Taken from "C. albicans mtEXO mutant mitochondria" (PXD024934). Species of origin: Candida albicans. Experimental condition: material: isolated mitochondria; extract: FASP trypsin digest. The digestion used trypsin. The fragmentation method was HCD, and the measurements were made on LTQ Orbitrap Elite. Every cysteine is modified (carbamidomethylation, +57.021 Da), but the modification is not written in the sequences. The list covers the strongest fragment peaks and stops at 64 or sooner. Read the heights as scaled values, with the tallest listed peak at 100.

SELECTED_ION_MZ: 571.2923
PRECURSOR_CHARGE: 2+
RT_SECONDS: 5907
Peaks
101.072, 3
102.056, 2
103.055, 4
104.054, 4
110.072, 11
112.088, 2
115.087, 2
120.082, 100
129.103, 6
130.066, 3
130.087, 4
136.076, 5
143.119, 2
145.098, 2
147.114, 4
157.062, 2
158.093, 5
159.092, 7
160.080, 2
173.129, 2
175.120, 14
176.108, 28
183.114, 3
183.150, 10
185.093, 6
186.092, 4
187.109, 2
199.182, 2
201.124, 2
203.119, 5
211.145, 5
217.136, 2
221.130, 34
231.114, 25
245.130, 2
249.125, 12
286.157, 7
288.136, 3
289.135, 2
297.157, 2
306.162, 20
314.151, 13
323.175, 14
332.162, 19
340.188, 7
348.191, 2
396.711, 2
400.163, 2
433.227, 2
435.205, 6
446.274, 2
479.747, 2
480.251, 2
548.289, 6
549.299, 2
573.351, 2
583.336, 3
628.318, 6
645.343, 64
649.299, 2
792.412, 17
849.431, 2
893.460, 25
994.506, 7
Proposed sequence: FTTFPIEMR
Est. probability: 0.99
Modifications: none | Bond coverage: 8 of 8 | Protein match: Large ribosomal subunit protein mL40 (CAALFM_C108520CA, Q59QC1) | Location: 117-125 | Species: Candida albicans
Peak identities:
m/z 120.082: immonium F
m/z 645.343: y5
m/z 221.130: a2
m/z 893.460: y7
m/z 231.114: b2-H2O
m/z 306.162: y2
m/z 332.162: b3-H2O
m/z 792.412: y6
m/z 323.175: y5++
m/z 175.120: y1
m/z 249.125: b2
m/z 183.150: internal PI-CO
m/z 340.188: internal PIE
m/z 994.506: y8
m/z 548.289: y4
m/z 628.318: y5-NH3
m/z 435.205: y3
m/z 211.145: internal PI
m/z 158.093: y1-NH3
m/z 104.054: immonium M
m/z 289.135: y2-NH3
m/z 217.136: internal FP-CO
m/z 245.130: internal FP
m/z 396.711: y6++
m/z 112.088: immonium R-NH3
m/z 102.056: immonium E